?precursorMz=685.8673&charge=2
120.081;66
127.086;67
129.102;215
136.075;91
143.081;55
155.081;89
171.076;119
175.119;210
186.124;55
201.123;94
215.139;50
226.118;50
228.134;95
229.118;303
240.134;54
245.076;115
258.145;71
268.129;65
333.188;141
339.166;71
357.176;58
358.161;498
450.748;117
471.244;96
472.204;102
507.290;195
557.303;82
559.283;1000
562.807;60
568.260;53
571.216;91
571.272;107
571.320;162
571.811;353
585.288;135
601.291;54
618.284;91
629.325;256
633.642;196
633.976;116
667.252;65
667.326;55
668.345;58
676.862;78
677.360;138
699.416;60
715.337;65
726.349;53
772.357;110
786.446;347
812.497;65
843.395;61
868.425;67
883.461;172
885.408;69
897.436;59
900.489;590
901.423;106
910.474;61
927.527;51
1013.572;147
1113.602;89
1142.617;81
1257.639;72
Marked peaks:
- y_1, 175.119
- y_3, 333.188
- y_5, 559.283
- y_7, 786.446
- y_8, 900.489
- y_8^2, 450.748
- y_9, 1013.572
- y_9^2, 507.290
- y_10, 1142.617
- y_10^2, 571.811
- y_11, 1257.639
- y_11^2, 629.325
- b_2, 229.118
- b_3, 358.161
- b_4, 471.244
- b_5, 585.288
- y_8-NH3, 883.461
- y_10-H2O^2, 562.807
- b_5-NH3, 568.260
- b_6-NH3, 667.326
- a_2, 201.123
- prec-H2O^2, 676.862
- prec-NH3^2, 677.360
- int(LN), 228.134
- int(DE), 245.076
- int(ELN-H2O), 339.166
- int(ELN), 357.176
- int(DELN), 472.204
Leading candidate: IDELNVKPEGTR
Match confidence: 99%
Mods: none
Intensity explained: 65%
Bonds covered: 8 of 11
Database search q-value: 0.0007
Order taken from the database: V6-K7, P8-E9, G10-T11

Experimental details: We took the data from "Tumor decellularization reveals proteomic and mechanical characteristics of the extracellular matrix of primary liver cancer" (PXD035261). Taxonomy: Homo sapiens. The digesting enzyme was trypsin. Instrument = Orbitrap Fusion Lumos; fragmentation = HCD.